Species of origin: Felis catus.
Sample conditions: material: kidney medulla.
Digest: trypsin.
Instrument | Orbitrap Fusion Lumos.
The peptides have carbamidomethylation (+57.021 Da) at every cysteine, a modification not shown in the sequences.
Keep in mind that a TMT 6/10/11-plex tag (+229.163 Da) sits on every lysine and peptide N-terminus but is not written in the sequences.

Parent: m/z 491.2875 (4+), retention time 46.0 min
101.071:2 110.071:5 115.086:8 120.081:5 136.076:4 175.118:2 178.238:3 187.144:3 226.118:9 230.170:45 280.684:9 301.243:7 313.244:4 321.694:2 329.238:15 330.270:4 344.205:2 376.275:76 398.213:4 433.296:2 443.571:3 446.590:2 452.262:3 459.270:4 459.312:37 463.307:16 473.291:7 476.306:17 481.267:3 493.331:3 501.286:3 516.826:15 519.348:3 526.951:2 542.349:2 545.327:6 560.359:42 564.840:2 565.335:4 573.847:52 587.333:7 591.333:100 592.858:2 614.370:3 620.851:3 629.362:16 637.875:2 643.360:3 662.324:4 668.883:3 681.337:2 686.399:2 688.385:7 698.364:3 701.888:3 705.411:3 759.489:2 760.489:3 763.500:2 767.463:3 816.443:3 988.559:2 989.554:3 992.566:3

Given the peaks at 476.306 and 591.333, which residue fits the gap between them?
With a residue mass of 115.027, aspartate (D) matches the gap of 115.027.

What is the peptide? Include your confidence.
VFDPQNDKPSK
Confidence: 0.99

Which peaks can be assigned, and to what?
591.333 is b3, 376.275 is y1, 573.847 is y6^2, 230.170 is intact tag, 560.359 is y3, 459.312 is y4^2, 476.306 is b2, 629.362 is y7-NH3^2, 463.307 is y2, 329.238 is b1, 516.826 is y5^2, 226.118 is int PQ, 280.684 is y3^2, 688.385 is b4, 587.333 is int NDK, 473.291 is int DK, 301.243 is a1, 120.081 is immonium F, 565.335 is y6-NH3^2, 816.443 is b5, 701.888 is b8^2, 637.875 is y7^2, 101.071 is immonium Q, 542.349 is y3-H2O, 564.840 is y6-H2O^2, 686.399 is y8^2

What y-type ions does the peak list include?
y1, y2, y3, y4, y5, y6, y7 and y8.

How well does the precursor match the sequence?
Compared with the calculated m/z (491.2870), the error amounts to +0.9 ppm.